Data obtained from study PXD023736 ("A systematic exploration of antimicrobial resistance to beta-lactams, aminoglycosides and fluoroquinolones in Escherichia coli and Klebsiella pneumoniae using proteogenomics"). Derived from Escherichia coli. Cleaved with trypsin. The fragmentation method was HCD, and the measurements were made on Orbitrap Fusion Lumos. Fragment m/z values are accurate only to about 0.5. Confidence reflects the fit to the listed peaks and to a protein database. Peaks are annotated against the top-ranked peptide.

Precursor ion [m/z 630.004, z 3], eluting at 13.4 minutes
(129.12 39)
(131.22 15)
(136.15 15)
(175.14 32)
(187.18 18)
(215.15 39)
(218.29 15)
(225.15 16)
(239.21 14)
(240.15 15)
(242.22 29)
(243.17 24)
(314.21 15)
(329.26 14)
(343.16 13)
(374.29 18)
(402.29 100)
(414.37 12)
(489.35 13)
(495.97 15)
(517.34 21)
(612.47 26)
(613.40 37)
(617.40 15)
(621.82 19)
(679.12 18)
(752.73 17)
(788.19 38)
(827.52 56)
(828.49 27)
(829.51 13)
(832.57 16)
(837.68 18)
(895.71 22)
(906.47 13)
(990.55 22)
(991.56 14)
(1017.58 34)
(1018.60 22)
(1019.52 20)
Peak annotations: 175.14 -> y1, 374.29 -> y3, 489.35 -> y4, 617.40 -> y5, 827.52 -> y7, 414.37 -> y7(2+), 990.55 -> y8, 495.97 -> y8(2+), 752.73 -> y12(2+), 788.19 -> y13(2+), 837.68 -> y14(2+), 215.15 -> b2, 314.21 -> b3, 679.12 -> y11-H2O(2+), 187.18 -> a2, 136.15 -> imm. Y, 828.49 -> y7+i, 991.56 -> y8+i
Best match: VDVAEQQKYPLKDAQR
Conf.: 0.99
Chemical formula: C82H134N24O27 | Monoisotopic mass: 1886.9850 Da | Backbone bonds with an ion: 9 of 15 | Source protein: Quinone oxidoreductase 1 (qorA, P28304) | Order not fixed by the main ion series: V1-D2, E5-K8, P10-L11, A14-Q15